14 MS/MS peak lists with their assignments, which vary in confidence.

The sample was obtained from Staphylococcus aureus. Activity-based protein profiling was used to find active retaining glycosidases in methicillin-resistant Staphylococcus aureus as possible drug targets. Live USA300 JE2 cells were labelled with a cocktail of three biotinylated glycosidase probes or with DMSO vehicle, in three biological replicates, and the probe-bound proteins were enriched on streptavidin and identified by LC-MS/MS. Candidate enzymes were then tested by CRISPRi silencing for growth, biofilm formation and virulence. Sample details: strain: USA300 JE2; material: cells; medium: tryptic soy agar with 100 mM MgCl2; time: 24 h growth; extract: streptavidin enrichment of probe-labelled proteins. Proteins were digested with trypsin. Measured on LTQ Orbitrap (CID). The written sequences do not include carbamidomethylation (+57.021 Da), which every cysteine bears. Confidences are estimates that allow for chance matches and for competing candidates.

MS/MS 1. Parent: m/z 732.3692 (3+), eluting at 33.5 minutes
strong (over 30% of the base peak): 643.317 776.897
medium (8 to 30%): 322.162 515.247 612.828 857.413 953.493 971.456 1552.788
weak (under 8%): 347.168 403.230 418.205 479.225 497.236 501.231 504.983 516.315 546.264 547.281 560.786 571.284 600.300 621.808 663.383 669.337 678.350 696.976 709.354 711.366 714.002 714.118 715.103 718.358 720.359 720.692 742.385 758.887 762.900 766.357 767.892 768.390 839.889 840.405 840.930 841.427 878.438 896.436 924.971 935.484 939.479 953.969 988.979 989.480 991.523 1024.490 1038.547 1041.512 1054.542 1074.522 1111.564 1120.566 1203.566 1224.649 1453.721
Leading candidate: TAGPSTPVEITGINDVPQAGDR 0.99
Mods: none | Intensity explained: 58%
Fragment annotation:
322.16,y6(2+)
347.17,y3
418.21,y4
497.24,b6-18
515.25,b6
546.26,y5
571.28,y11(2+)
621.81,y12(2+)
643.32,y6
678.35,y13(2+)
711.37,b8
742.39,y7
840.41,b9
840.93,y16(2+)
841.43,y16(2+) isotope
857.41,y8
935.48,b10-18
953.49,b10
971.46,y9
1054.54,b11
1111.56,b12
1224.65,b13
1453.72,b15
1552.79,b16

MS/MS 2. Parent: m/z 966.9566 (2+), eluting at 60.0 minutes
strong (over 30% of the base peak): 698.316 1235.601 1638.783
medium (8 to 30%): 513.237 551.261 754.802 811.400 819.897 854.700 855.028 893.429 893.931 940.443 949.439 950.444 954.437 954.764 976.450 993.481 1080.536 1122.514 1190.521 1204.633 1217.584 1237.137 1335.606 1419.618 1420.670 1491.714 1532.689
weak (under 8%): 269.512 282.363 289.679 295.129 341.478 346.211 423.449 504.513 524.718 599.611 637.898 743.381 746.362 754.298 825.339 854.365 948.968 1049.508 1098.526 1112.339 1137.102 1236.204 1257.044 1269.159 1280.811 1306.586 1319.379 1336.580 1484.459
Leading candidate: GIMVLNDSYEIGQAFFE 0.99
Mods: none | Intensity explained: 51%
Fragment annotation:
295.13,y2
513.24,y4
698.32,y6
743.38,b7
811.40,y7
940.44,y8
976.45,b9-17
993.48,b9
1122.51,b10
1190.52,y10
1217.58,b11-18
1235.60,b11
1419.62,y12
1420.67,b13
1491.71,b14
1532.69,y13
1638.78,b15

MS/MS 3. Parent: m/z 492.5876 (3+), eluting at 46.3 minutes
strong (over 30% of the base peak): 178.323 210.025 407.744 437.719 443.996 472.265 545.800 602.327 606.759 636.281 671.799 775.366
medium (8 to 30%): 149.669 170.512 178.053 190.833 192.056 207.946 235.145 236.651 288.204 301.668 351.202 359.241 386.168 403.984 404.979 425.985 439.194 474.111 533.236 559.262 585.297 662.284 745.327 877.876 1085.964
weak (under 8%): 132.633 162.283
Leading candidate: GDNVFEIVNEAIR 0.99
Mods: none | Intensity explained: 39%
Fragment annotation:
288.20,y2
301.67,y5(2+)
351.20,y6(2+)
359.24,y3
386.17,b4
407.74,y7(2+)
472.27,y8(2+)
533.24,b5
545.80,y9(2+)
585.30,y5-17
602.33,y5
662.28,b6
775.37,b7

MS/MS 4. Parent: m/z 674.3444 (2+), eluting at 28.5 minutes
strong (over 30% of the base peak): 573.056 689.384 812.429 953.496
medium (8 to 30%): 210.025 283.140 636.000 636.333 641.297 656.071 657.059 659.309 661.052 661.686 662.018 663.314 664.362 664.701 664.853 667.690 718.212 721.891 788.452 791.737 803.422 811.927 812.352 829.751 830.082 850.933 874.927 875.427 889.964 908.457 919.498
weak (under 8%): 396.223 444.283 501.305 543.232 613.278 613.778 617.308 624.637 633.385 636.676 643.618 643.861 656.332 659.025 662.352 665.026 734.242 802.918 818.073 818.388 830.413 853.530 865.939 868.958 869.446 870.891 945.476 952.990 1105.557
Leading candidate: ELGEMVSTGPISK 0.90
Mods: none | Intensity explained: 13%
Fragment annotation:
444.28,y4
501.31,y5
641.30,b6-18
659.31,b6
689.38,y7
788.45,y8
919.50,y9
1105.56,y11

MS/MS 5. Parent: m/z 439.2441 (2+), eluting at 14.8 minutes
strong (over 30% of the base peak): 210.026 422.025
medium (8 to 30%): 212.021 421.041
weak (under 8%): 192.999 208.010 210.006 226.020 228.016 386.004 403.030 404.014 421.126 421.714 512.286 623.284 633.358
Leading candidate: IMATINSK 0.60
Fragment annotation:
512.29,b5-18
633.36,y6

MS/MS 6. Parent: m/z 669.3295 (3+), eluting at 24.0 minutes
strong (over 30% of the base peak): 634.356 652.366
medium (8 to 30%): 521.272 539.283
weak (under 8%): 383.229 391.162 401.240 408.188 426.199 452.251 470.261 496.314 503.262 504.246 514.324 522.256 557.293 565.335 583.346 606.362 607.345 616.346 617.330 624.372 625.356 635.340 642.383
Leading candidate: LSNGNTAGATGSSAAQIMAQR 0.60
Fragment annotation: none

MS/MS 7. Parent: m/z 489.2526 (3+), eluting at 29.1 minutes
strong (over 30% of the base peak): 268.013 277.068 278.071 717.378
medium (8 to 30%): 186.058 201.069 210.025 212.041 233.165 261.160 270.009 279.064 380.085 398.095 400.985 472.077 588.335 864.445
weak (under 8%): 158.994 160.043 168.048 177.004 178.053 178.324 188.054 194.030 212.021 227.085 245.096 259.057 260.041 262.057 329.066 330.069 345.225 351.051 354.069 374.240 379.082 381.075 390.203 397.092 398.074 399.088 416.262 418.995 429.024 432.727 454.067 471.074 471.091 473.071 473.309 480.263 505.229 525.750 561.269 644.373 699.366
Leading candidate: LREEMYDIAGLR 0.90
Mods: none | Intensity explained: 3%
Fragment annotation:
345.23,y3
416.26,y4
525.75,b8(2+)
561.27,b9(2+)
644.37,y6

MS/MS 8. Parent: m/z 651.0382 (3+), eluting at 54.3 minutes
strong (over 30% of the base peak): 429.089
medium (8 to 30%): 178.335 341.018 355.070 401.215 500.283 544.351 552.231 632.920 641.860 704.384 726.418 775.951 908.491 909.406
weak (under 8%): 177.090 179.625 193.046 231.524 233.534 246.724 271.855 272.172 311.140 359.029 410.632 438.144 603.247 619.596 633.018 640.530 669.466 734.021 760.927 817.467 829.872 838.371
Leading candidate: AFVLIPLNDIAANVVEPR 0.90
Mods: none | Intensity explained: 23%
Fragment annotation:
272.17,y2
401.22,y3
500.28,y4
544.35,b5
704.38,y13(2+)
760.93,y14(2+)
817.47,y15(2+)

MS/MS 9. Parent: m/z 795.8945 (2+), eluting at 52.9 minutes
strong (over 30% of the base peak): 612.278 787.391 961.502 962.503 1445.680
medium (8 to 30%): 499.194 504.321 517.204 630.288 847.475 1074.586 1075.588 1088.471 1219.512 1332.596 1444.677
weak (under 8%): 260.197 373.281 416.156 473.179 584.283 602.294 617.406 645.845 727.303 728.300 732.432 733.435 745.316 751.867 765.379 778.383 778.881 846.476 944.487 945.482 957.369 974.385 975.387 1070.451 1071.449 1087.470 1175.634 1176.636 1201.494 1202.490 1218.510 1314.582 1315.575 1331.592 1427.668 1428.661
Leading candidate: DLGCALNDIDMLLK 0.70; or DLGCALNDDIMLLK 0.15; or DLGCALDNIDMLLK 0.15
Fragment annotation for the first candidate:
260.20,y2
373.28,y3
499.19,b5-18
504.32,y4
517.20,b5
602.29,a6
612.28,b6-18
630.29,b6
727.30,b7-17
732.43,y6
787.39,p-17(2+)
961.50,y8
1070.45,b10-17
1071.45,b10-17 isotope
1074.59,y9
1087.47,b10
1201.49,b11-17
1202.49,b11-17 isotope
1218.51,b11
1314.58,b12-17
1331.59,b12
1427.67,b13-17
1428.66,b13-17 isotope
1444.68,b13

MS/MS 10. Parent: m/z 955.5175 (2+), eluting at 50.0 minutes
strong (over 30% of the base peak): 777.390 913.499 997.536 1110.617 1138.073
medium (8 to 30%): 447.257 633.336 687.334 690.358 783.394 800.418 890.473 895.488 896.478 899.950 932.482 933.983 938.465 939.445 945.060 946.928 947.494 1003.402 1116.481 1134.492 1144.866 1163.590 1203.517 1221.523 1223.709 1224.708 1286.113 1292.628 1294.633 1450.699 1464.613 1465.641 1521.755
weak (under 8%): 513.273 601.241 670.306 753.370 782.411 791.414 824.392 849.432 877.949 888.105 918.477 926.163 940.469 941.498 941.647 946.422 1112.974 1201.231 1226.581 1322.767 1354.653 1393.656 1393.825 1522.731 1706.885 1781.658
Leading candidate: NSDTVAVLLPATTFYLGK 0.90
Mods: none | Intensity explained: 33%
Fragment annotation:
670.31,b7-17
687.33,b7
782.41,b8-18
783.39,b8-17
800.42,b8
895.49,b9-18
896.48,b9-17
913.50,b9
997.54,y9
1110.62,y10
1223.71,y11
1224.71,y11 isotope
1322.77,y12
1393.83,y13
1706.89,b16

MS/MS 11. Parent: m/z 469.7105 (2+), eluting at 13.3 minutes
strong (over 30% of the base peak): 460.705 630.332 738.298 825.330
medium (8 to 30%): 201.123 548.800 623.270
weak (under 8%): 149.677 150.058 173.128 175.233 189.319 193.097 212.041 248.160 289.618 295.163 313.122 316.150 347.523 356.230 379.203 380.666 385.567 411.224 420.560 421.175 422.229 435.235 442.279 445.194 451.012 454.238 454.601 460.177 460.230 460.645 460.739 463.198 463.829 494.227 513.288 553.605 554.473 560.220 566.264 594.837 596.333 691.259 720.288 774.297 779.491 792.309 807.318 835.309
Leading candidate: ISDEDMTK 0.99
Mods: none | Intensity explained: 62%
Fragment annotation:
173.13,a2
201.12,b2
248.16,y2
316.15,b3
379.20,y3
445.19,b4
460.71,p-18(2+)
494.23,y4
560.22,b5
623.27,y5
691.26,b6
720.29,y6-18
738.30,y6
774.30,b7-18
792.31,b7
807.32,y7-18
825.33,y7

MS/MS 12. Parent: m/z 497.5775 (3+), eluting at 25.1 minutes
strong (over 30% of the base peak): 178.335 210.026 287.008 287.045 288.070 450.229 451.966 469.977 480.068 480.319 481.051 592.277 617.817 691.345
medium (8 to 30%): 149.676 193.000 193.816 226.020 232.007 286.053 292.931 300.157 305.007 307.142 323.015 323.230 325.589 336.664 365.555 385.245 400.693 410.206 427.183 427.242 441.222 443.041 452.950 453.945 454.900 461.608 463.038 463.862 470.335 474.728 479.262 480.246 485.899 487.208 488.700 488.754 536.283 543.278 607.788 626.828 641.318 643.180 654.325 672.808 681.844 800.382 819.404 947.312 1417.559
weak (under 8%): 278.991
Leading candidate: QDVTVEQVNEAMK 0.90
Mods: none | Intensity explained: 15%
Fragment annotation:
410.21,y7(2+)
427.18,b4-17
474.73,y8(2+)
543.28,b5
592.28,y5
691.35,y6
800.38,b7
819.40,y7

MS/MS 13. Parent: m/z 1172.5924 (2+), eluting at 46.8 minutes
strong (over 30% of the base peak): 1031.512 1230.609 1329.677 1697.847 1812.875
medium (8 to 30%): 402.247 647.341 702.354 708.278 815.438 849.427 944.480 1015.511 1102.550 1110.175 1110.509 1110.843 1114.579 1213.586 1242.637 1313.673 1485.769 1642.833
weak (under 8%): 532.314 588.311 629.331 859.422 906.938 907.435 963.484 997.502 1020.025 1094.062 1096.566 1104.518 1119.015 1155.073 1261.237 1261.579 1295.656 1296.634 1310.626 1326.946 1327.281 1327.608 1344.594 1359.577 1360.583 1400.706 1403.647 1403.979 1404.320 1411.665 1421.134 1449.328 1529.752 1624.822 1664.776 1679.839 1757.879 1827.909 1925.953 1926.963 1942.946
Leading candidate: GTFIIDPDGVVQASEINADGIGR 0.99
Mods: none | Intensity explained: 78%
Fragment annotation:
402.25,y4
532.31,b5
588.31,y6
629.33,b6-18
647.34,b6
702.35,y7
815.44,y8
849.43,y17(2+)
859.42,b8
906.94,y18(2+)
907.44,y18(2+) isotope
944.48,y9
963.48,y19(2+)
997.50,b10-18
1015.51,b10
1020.03,y20(2+)
1031.51,y10
1096.57,b11-18
1102.55,y11
1114.58,b11
1213.59,y12-17
1230.61,y12
1242.64,b12
1295.66,b13-18
1313.67,b13
1329.68,y13
1400.71,b14
1485.77,y15
1529.75,b15
1624.82,b16-18
1642.83,b16
1679.84,y17-18
1697.85,y17
1812.88,y18
1827.91,b18
1925.95,y19
1926.96,y19 isotope
1942.95,b19

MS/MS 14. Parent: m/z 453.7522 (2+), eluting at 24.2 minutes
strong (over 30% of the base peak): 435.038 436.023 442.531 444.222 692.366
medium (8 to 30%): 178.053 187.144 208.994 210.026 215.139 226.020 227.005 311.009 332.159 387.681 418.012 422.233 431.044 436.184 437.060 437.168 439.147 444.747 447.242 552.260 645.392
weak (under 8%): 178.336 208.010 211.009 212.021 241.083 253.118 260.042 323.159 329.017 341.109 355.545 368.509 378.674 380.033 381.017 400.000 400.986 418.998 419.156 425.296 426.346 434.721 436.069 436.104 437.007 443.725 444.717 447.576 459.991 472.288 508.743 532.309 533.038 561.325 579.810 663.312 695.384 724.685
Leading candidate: TIMTELAK 0.75
Fragment annotation:
187.14,a2
215.14,b2
444.75,p-18(2+)
561.33,y5
692.37,y6